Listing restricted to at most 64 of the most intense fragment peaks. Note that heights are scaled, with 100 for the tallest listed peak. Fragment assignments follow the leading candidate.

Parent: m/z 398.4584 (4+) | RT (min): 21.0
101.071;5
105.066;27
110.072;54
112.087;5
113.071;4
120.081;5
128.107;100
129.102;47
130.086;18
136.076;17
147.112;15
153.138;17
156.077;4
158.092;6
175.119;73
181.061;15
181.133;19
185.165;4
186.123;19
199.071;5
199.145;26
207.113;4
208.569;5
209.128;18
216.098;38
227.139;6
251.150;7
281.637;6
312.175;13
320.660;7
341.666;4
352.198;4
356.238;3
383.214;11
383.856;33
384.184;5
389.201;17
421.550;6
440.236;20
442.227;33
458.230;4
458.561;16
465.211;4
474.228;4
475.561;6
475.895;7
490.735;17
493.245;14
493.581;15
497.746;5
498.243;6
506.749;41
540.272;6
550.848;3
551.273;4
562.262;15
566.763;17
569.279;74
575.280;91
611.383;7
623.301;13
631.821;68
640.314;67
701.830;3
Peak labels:
| m/z | ion |
|---|---|
| 175.119 | y1 +R |
| 312.175 | y2 +H |
| 383.214 | y3 +A |
| 640.314 | y5 +QE |
| 320.660 | y5^2+ |
| 442.227 | y7^2+ +SR |
| 506.749 | y8^2+ +E |
| 575.280 | y9^2+ +H |
| 383.856 | y9^3+ |
| 631.821 | y10^2+ +L |
| 421.550 | y10^3+ |
| 493.245 | y12^3+ +SQ |
| 158.092 | y1-NH3 |
| 497.746 | y8-H2O^2+ |
| 566.763 | y9-NH3^2+ |
| 389.201 | b7-H2O^2+ |
| 216.098 | int(SQ) |
| 251.150 | int(LH) |
| 101.071 | imm(Q) |
| 110.072 | imm(H) |
| 112.087 | imm(R-NH3) |
| 493.581 | y12^3+ M+1 |
Interpretation: LSQLHESRQEAHR
Assignment confidence: 99%
Modifications: none
Formula: C65H107N25O22
Calculated mass: 1589.8023 Da
Share of listed intensity explained: 51%
Bonds covered: 9 of 12
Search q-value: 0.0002
Protein match: Epidermal growth factor receptor substrate 15-like 1 (EPS15L1, Q9UBC2)
Residues: 547-559
Species: Homo sapiens
Order not fixed by the main ion series: S2-Q3, S7-R8, Q9-E10

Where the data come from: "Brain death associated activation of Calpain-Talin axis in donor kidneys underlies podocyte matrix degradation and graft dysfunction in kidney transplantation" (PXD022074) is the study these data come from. The origin of the sample is Homo sapiens. Sample details: run type: fraction series; material: kidney cortex biopsy, pooled; fraction: gel slice 08. Proteins were proteolysed with trypsin. Mass spectrometer: Q Exactive HF.